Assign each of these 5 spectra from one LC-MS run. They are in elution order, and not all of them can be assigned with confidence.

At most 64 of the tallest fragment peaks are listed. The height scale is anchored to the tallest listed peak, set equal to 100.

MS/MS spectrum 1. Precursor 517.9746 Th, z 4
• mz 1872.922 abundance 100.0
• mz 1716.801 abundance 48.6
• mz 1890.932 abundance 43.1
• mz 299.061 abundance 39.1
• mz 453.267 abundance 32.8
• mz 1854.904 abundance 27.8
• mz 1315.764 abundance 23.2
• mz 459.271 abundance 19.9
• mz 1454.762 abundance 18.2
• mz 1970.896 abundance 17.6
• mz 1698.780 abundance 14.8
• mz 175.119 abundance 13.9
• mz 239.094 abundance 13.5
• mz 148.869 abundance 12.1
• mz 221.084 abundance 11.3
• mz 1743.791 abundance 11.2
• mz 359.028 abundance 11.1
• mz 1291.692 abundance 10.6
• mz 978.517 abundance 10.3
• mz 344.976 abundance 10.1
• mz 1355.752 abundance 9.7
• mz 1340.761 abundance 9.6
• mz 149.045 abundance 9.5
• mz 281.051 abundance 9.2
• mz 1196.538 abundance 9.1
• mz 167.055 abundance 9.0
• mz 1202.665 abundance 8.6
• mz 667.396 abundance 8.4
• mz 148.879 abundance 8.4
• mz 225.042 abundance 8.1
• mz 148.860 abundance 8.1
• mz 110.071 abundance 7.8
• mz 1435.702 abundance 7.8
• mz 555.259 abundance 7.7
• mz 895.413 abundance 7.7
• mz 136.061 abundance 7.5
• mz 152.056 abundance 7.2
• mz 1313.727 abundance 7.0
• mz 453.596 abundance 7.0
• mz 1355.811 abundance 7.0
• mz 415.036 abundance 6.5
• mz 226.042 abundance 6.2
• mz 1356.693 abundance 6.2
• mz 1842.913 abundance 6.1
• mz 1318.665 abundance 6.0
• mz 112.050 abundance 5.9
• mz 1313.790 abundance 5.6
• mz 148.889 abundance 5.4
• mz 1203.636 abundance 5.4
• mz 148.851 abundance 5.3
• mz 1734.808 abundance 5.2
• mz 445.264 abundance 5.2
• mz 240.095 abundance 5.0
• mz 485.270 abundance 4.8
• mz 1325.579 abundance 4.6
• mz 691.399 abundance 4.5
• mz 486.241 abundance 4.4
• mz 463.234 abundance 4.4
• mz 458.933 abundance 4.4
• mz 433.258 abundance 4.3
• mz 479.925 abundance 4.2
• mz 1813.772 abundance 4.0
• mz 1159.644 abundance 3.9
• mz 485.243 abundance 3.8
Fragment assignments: {"175.12": "y1", "486.24": "y4", "978.52": "b6", "555.26": "y5-H3PO4", "1203.64": "b8-H3PO4", "1318.67": "b9-H3PO4", "110.07": "immonium H"}
Call: [TMTpro]-SRESVDS[Phospho]RDS[Phospho]SHSR
Confidence: likely, 75%
Next best: [TMTpro]-S[Phospho]RESVDSRDS[Phospho]SHSR, unlikely, 5%
Same sequence; the site is what is uncertain.
Neutral mass: 2067.869 Da

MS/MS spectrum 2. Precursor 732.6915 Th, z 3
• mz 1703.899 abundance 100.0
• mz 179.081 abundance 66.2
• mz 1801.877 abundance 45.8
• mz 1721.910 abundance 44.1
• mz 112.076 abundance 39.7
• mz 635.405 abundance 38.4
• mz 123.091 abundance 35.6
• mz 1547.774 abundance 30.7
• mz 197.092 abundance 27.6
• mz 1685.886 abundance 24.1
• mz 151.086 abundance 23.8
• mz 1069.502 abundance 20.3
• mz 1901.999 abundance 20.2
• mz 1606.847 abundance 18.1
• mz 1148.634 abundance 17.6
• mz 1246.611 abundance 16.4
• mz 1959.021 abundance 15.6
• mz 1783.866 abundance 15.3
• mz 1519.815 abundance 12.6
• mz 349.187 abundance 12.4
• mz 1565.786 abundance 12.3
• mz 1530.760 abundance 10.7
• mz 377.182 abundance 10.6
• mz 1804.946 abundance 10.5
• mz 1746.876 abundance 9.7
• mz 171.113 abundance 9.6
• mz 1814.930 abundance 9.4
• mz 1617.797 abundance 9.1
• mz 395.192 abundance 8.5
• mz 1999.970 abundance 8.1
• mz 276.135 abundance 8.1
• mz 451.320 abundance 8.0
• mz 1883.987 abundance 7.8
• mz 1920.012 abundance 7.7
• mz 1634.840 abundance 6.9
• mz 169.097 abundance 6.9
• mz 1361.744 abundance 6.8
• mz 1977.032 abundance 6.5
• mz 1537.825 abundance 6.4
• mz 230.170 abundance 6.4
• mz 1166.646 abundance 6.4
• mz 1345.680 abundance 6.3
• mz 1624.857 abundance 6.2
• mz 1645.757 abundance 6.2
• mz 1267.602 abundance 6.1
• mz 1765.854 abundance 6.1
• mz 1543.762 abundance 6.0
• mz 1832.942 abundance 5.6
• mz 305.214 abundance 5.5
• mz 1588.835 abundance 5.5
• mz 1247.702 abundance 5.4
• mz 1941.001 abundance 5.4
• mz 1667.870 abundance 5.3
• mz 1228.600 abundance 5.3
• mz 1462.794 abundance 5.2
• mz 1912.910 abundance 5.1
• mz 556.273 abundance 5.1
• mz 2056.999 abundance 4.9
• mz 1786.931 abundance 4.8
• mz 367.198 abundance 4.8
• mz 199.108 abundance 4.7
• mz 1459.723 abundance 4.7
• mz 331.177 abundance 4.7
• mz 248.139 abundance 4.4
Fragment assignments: {"451.32": "y1", "635.41": "y3", "1246.61": "y9", "1345.68": "y10", "1459.72": "y11", "1617.80": "y13", "1801.88": "y15", "1999.97": "y17", "2057.00": "y18", "197.09": "b2", "395.19": "b4", "1148.63": "y9-H3PO4", "1228.60": "y9-H2O", "1247.70": "y10-H3PO4", "1361.74": "y11-H3PO4", "1462.79": "y12-H3PO4", "1519.82": "y13-H3PO4", "1606.85": "y14-H3PO4", "1703.90": "y15-H3PO4", "1783.87": "y15-H2O", "1804.95": "y16-H3PO4", "1902.00": "y17-H3PO4", "1959.02": "y18-H3PO4", "179.08": "b2-H2O", "276.14": "b3-H2O", "377.18": "b4-H2O", "112.08": "a1", "169.10": "a2", "367.20": "a4", "171.11": "int(PT-CO)", "199.11": "int(PT)", "556.27": "int(PSGTNV)", "305.21": "intact tag"}
Call: [Acetyl]-PGPTPSGTNVGSSGRS[Phospho]PSK[TMTpro]
Confidence: likely, 80%
Next best: [Acetyl]-PGPTPSGTNVGSS[Phospho]GRSPSK[TMTpro], unlikely, 10%
Same sequence; the site is what is uncertain.
Neutral mass: 2195.053 Da

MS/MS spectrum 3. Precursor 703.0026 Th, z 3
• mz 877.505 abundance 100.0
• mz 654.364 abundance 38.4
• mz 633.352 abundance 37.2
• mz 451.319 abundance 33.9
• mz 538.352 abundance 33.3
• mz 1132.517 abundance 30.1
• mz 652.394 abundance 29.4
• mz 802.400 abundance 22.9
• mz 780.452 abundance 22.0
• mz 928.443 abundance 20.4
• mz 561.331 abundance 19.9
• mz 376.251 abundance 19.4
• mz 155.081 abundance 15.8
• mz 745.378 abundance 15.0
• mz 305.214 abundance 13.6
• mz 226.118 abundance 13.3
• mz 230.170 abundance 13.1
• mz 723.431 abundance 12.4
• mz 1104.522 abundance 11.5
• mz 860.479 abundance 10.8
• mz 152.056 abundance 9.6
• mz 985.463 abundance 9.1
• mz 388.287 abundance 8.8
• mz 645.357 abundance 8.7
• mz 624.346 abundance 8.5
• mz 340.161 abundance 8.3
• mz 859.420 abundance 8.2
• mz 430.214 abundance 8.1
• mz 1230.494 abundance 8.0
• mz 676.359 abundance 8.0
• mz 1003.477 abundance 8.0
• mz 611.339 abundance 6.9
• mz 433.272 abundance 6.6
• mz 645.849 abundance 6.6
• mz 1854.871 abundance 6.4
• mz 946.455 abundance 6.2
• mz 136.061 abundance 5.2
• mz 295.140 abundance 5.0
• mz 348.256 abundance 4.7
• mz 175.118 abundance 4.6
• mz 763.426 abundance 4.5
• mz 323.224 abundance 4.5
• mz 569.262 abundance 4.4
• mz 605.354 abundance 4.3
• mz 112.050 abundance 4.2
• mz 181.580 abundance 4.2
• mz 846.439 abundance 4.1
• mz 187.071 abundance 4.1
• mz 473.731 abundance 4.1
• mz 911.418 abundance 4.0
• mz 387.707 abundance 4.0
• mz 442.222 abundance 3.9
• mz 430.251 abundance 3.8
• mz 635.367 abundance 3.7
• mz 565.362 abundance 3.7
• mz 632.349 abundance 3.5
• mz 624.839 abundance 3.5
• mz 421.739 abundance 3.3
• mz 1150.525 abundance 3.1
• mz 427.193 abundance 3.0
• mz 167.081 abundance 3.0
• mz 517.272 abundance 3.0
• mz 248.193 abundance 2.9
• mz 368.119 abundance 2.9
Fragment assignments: {"451.32": "y1", "538.35": "y2", "652.39": "y3", "723.43": "y4", "780.45": "y5", "877.51": "y6", "376.25": "b1", "433.27": "b2", "561.33": "b3", "676.36": "b4", "1230.49": "b10", "635.37": "y3-NH3", "763.43": "y5-NH3", "860.48": "y6-NH3", "430.25": "y6-H2O²⁺", "745.38": "b5-H3PO4", "802.40": "b6-H3PO4", "859.42": "b7-H3PO4", "946.46": "b8-H3PO4", "1003.48": "b9-H3PO4", "1132.52": "b10-H3PO4", "348.26": "a1", "155.08": "int(PG)", "187.07": "int(GE)", "226.12": "int(PGA)", "340.16": "int(PGAN)", "427.19": "int(PGANS)", "305.21": "intact tag"}
Call: [TMTpro]-AGQDS[Phospho]GGSGEPGANSK[TMTpro]
Confidence: confident, 99%
Backbone bonds with an ion: 10 of 15 | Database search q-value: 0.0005 | Neutral mass: 2105.986 Da | Stretches of unproven order: S5-E10

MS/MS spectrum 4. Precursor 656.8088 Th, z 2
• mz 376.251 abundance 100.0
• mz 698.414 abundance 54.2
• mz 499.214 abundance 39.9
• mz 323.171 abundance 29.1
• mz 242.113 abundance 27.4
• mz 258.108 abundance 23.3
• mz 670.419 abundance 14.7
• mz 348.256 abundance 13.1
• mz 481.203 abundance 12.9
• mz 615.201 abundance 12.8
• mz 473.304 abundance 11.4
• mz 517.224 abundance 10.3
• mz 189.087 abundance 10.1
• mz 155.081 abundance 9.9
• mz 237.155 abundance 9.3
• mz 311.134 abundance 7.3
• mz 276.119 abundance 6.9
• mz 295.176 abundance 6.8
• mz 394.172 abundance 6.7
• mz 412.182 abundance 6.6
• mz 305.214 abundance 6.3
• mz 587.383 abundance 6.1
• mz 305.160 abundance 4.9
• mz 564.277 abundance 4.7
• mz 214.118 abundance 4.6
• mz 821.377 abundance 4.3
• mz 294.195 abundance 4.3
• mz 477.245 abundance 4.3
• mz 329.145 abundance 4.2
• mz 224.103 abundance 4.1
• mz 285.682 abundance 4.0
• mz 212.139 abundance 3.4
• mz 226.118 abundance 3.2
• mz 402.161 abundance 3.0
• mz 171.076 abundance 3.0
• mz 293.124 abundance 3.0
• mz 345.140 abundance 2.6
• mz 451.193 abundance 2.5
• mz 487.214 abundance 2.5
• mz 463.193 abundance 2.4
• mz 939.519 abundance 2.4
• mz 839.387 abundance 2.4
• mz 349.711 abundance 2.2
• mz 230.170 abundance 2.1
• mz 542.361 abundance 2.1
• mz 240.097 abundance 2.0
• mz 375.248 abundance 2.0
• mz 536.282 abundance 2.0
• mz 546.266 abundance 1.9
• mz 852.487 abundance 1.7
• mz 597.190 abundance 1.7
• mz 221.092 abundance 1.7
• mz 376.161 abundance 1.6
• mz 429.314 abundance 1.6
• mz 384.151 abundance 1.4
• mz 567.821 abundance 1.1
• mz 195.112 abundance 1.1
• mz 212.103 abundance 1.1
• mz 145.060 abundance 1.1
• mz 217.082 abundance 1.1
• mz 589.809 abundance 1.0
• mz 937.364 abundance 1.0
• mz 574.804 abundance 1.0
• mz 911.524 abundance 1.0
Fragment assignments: {"615.20": "y6", "937.36": "y9", "376.25": "b1", "473.30": "b2", "698.41": "b4", "852.49": "b6", "939.52": "b7", "189.09": "y2-H2O", "276.12": "y3-H3PO4", "517.22": "y6-H3PO4", "597.19": "y6-H2O", "839.39": "y9-H3PO4", "348.26": "a1", "542.36": "a3", "670.42": "a4", "911.52": "a7", "145.06": "int(GS)", "155.08": "int(PG)", "195.11": "int(PP)", "224.10": "int(PGS-H2O)", "226.12": "int(PQ)", "242.11": "int(PGS)", "323.17": "int(PPQ)", "477.25": "int(PPQPG)", "564.28": "int(PPQPGS)", "305.21": "intact tag"}
Call: [TMTpro]-APPQPGSS[Phospho]TS
Confidence: possible, 55%
Next best: [TMTpro]-APPQPGSST[Phospho]S, unlikely, 30%; [TMTpro]-APPQPGSSTS[Phospho], unlikely, 10%
Same sequence; the site is what is uncertain.
Neutral mass: 1311.603 Da

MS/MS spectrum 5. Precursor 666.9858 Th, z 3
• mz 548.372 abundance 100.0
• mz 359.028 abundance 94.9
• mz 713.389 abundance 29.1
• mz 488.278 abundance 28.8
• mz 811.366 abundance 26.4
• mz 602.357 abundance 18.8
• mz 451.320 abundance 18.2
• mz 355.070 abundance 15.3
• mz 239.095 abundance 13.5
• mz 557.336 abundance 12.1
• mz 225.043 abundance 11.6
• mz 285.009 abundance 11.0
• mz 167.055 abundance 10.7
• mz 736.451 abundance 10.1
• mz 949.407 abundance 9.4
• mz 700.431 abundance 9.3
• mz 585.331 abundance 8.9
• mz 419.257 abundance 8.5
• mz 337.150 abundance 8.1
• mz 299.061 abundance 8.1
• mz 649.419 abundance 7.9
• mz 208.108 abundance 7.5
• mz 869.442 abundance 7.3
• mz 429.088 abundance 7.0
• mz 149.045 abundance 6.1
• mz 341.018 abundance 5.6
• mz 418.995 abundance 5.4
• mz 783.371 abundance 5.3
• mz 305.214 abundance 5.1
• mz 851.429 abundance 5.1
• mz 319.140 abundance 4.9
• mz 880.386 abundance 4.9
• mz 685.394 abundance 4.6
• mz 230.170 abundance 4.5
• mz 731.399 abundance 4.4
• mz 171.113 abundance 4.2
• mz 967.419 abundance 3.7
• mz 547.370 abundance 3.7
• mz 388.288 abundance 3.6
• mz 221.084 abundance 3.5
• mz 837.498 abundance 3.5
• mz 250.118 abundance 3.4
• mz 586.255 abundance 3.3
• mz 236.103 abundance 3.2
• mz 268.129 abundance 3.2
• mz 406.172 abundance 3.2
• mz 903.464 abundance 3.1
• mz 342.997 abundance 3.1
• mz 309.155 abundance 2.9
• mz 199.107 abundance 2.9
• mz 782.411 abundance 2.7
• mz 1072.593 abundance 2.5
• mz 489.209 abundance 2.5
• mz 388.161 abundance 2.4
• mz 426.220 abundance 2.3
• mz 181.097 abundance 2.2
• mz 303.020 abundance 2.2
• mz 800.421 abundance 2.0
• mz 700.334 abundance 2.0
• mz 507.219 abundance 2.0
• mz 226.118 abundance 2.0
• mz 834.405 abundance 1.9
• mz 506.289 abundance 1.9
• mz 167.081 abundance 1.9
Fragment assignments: {"451.32": "y1", "548.37": "y2", "649.42": "y3", "736.45": "y4", "837.50": "y5", "419.26": "b1", "586.26": "b2", "811.37": "b4", "488.28": "b2-H3PO4", "585.33": "b3-H3PO4", "713.39": "b4-H3PO4", "800.42": "b5-H3PO4", "880.39": "b5-H2O", "967.42": "b6-H3PO4", "783.37": "a4", "171.11": "int(PT-CO)", "181.10": "int(PT-H2O)", "199.11": "int(PT)", "226.12": "int(PQ)", "305.21": "intact tag"}
Call: [TMTpro]-NS[Phospho]PQSS[Phospho]PTSTPK[TMTpro]
Confidence: probable, 95%
Backbone bonds with an ion: 8 of 11 | Neutral mass: 1997.936 Da | Stretches of unproven order: P3-Q4, S5-P7

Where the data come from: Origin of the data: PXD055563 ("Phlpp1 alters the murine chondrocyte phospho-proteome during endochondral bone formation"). Taxonomy: Mus musculus. Recorded for this sample: material: chondrocytes; extract: phosphopeptide enriched (Fe-NTA); fraction: 12. Digest: trypsin. Tandem mass spectra were obtained on Orbitrap Fusion Lumos.